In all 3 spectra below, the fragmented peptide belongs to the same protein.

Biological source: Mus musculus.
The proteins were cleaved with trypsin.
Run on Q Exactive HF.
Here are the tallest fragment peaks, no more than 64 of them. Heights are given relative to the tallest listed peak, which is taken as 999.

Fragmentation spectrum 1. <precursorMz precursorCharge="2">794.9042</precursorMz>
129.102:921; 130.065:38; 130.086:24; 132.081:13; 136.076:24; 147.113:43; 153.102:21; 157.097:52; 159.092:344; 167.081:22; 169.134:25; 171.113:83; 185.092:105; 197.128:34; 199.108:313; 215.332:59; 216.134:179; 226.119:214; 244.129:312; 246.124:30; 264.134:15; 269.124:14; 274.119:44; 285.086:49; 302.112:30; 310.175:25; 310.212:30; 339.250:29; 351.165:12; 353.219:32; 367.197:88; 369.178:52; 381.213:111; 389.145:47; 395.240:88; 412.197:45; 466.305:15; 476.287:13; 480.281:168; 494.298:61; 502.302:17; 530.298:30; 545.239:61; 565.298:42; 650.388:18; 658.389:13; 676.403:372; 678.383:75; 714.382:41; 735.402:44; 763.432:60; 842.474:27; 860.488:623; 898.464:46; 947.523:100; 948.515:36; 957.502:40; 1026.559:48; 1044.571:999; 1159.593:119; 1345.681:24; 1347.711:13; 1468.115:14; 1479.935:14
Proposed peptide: [Carbamidomethyl]-VSWDPSPSPVLGYK
Probability: 0.90
Marked peaks:
- 1044.571: y10
- 129.102: a1
- 860.488: y8
- 676.403: y6
- 159.092: imm(W)
- 244.129: b2
- 226.119: b2-18
- 216.134: a2
- 480.281: y4
- 1159.593: y11
- 381.213: int(PSPV)
- 185.092: int(PS)
- 947.523: y9
- 367.197: y3
- 171.113: int(LG)
- 545.239: b4
- 494.298: int(PSPVL)
- 763.432: y7
- 157.097: b1
- 369.178: int(PSPS)
- 1026.559: y10-18
- 389.145: int(SWD)
- 412.197: b3-18
- 274.119: int(SW)
- 147.113: y1
- 565.298: int(PSPSPV)
- 197.128: int(PV)
- 310.212: int(PVL)
- 302.112: int(WD)
- 530.298: int(PVLGY)
- 246.124: int(SW-28)
- 842.474: y8-18
- 169.134: int(PV-28)
- 310.175: y2
- 1345.681: y12
- 136.076: imm(Y)
- 130.086: y1-17
- 167.081: int(PS-18)

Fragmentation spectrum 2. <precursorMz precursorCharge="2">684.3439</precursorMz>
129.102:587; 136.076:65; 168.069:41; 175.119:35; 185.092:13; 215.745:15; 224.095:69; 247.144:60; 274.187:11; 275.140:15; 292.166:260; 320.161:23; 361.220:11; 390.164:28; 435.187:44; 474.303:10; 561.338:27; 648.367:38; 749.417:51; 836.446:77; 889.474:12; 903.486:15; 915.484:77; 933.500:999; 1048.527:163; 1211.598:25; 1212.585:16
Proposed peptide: [Carbamidomethyl]-VYDPSTSSLSVR
Probability: 0.90
Marked peaks:
- 933.500: y9
- 129.102: a1
- 292.166: a2
- 1048.527: y10
- 915.484: y9-18
- 836.446: y8
- 136.076: imm(Y)
- 749.417: y7
- 435.187: b3
- 648.367: y6
- 175.119: y1
- 561.338: y5
- 1211.598: y11
- 320.161: b2
- 185.092: int(PS)
- 274.187: y2
- 361.220: y3
- 474.303: y4

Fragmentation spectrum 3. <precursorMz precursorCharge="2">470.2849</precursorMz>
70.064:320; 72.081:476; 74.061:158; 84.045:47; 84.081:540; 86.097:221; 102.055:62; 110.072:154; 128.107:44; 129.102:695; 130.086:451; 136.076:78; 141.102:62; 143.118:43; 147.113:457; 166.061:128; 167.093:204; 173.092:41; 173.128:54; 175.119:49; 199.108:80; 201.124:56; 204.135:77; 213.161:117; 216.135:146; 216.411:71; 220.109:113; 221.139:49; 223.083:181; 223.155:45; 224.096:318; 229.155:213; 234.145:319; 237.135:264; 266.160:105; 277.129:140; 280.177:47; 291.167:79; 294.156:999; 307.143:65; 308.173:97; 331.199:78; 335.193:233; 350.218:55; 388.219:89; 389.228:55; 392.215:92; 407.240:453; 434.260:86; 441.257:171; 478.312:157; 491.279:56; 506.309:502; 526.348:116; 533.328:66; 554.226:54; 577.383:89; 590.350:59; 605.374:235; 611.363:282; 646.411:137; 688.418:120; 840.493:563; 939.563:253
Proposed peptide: VH[Carbamidomethyl]IVVTSK
Probability: 0.85
Not ruled out: [Carbamidomethyl]-VHIVVTSK (0.05)
Marked peaks for the leading candidate:
- 294.156: b2
- 129.102: y1-18
- 840.493: y7
- 84.081: imm(K-17)
- 506.309: b4
- 72.081: imm(V)
- 147.113: y1
- 407.240: b3
- 130.086: y1-17
- 234.145: y2
- 939.563: precursor
- 605.374: b5
- 335.193: y3
- 86.097: imm(L/I)
- 74.061: imm(T)
- 478.312: a4
- 110.072: imm(H)
- 216.135: y2-18
- 646.411: y6
- 688.418: b6-18
- 213.161: int(IV)
- 266.160: a2
- 308.173: int(H[Carbamidomethyl]I)
- 577.383: a5
- 434.260: y4
- 533.328: y5
- 201.124: int(VT)
- 389.228: b3-18
- 173.128: int(VT-28)
- 280.177: int(H[Carbamidomethyl]I-28)

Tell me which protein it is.
Collagen alpha-1(XII) chain (Col12a1, Q60847).